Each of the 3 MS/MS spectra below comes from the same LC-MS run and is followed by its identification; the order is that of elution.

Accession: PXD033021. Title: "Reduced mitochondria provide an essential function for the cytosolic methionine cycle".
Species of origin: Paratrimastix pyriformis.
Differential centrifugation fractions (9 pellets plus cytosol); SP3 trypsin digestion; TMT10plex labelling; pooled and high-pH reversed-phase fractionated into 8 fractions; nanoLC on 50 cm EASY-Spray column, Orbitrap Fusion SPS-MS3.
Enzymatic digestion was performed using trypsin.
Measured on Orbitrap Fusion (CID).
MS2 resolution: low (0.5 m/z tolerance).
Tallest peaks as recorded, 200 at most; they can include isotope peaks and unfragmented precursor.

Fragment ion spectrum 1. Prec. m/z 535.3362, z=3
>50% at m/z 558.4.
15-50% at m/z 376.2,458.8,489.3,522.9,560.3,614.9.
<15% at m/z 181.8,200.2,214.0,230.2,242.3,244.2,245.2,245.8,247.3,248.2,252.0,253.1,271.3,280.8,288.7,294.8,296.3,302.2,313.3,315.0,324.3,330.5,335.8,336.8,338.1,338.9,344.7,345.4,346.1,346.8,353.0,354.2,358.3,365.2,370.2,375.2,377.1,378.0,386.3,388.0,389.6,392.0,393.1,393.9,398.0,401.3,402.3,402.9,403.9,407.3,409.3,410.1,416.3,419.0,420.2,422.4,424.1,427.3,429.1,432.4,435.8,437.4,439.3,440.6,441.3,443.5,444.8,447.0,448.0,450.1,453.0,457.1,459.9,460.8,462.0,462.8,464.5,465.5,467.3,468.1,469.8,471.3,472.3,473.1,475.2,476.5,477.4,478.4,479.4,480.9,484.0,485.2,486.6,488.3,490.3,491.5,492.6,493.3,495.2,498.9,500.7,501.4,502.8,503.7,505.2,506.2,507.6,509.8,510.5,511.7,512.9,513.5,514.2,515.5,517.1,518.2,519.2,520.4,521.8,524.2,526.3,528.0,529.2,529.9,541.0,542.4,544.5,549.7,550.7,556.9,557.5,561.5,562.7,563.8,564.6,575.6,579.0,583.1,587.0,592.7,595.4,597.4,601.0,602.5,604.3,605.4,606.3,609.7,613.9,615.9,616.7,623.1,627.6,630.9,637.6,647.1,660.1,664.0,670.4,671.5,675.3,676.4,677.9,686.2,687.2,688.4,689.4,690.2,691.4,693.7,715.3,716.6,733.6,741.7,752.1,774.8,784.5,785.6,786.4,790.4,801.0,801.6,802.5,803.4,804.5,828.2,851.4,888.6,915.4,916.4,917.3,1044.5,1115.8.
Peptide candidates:
- [+229.1629]-W[+3.9949]LAAQLQALK[+229.1629]: probable, 85%
Molecular formula: C69[13C]8H128N16[15N]2O18
Monoisotopic mass: 1602.9863 Da
Protein: Uncharacterized protein (PAPYR_10869, A0ABQ8U4Z2)
Peak annotations:
344.7 y4++
376.2 y1
377.1 y1 M+1
401.3 y5++
458.8 b6++
489.3 y2
490.3 y2 M+1
522.9 b7++
549.7 b8-H2O++ or b8-NH3++
558.4 b8++
560.3 y3
561.5 y3 M+1
614.9 b9++
675.3 b4
676.4 b4 M+1
688.4 y4
689.4 y4 M+1
803.4 b5
804.5 b5 M+1
916.4 b6
917.3 b6 M+1

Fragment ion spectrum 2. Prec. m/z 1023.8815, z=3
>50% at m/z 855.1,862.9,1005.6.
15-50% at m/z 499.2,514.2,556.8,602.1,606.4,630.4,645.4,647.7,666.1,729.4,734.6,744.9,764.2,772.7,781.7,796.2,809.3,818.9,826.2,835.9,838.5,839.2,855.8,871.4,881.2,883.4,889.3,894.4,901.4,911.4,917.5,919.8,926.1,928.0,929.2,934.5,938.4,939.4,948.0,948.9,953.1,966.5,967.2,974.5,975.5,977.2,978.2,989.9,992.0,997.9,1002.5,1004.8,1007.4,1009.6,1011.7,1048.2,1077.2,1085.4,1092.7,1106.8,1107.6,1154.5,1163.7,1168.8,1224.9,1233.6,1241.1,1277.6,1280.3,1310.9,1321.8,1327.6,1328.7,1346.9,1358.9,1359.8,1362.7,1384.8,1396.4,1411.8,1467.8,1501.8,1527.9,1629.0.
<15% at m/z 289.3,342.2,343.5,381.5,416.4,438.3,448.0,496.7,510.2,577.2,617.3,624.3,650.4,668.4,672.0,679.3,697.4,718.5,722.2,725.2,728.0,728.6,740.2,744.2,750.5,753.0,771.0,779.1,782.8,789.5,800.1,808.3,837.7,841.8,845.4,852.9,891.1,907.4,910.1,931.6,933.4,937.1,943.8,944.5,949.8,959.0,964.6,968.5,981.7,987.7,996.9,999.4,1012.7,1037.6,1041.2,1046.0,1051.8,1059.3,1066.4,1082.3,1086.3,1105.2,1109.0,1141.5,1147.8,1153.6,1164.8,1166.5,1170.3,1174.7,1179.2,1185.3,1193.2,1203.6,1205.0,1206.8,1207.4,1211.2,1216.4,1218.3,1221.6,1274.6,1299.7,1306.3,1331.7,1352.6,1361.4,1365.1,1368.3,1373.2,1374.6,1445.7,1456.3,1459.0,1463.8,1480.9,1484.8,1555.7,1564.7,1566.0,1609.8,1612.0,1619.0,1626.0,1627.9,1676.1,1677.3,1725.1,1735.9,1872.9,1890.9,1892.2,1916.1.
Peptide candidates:
- [+229.1629]-LGEGGVLTVFGVFGITEGPAPPPAATDGGR picked at isotope +1: probable, 90%
Molecular formula: C136[13C]4H219N34[15N]O42
Monoisotopic mass: 3067.6181 Da
Protein: Uncharacterized protein (PAPYR_1154, A0ABQ8US92)
Peak annotations:
289.3 y3
343.5 b1
697.4 y15++
889.3 b16++
938.4 y10
939.4 y10 M+1
1009.6 y11
1037.6 b9-H2O
1066.4 b20++
1106.8 y12
1154.5 b22-H2O++
1163.7 y13
1164.8 y13 M+1
1358.9 b12
1359.8 b12 M+1
1676.1 b15
1677.3 b15 M+1

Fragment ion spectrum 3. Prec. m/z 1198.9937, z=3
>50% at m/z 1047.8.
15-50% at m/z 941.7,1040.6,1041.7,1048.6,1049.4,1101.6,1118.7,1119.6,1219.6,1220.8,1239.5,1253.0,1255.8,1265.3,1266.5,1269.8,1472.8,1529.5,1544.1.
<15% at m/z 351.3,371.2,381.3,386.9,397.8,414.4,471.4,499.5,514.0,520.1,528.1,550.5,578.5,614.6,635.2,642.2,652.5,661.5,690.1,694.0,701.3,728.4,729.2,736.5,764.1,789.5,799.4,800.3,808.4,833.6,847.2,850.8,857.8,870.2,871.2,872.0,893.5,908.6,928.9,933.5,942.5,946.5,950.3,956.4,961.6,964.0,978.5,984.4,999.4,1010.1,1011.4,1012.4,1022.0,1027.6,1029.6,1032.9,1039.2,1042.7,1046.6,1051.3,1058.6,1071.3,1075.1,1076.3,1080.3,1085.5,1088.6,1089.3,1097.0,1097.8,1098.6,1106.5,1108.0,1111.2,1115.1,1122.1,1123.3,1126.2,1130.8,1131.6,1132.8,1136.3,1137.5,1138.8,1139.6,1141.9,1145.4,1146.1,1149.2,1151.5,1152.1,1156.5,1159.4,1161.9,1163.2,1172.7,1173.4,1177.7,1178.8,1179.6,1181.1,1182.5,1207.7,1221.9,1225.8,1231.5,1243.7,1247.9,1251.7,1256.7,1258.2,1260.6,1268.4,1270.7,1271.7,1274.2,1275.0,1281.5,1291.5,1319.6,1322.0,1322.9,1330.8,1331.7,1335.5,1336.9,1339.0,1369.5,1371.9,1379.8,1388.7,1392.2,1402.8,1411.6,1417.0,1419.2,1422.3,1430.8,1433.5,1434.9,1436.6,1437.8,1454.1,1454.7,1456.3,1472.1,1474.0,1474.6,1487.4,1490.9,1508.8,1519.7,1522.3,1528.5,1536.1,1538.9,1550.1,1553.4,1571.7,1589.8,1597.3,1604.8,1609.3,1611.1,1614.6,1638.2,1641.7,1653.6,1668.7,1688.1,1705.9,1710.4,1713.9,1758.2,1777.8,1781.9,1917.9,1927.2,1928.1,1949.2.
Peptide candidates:
- [+229.1629]-VGQTLAAAVGTATTGPSTIAYDVTAPTLSTFLLR picked at isotope +1: probable, 90%
Molecular formula: C158[13C]4H266N39[15N]O51
Monoisotopic mass: 3592.9555 Da
Protein: Outer membrane protein (PAPYR_5865, A0ABQ8UGU1)
Peak annotations:
736.5 y6
799.4 b6
941.7 b8 or y17++
964.0 b19++
1040.6 b9
1047.8 y9
1048.6 y9 M+1
1118.7 y10
1163.2 y22++
1219.6 y11
1251.7 b12-H2O
1265.3 b25-H2O++
1269.8 b12
1270.7 b12 M+1
1274.2 b25++
1927.2 b19
1928.1 b19 M+1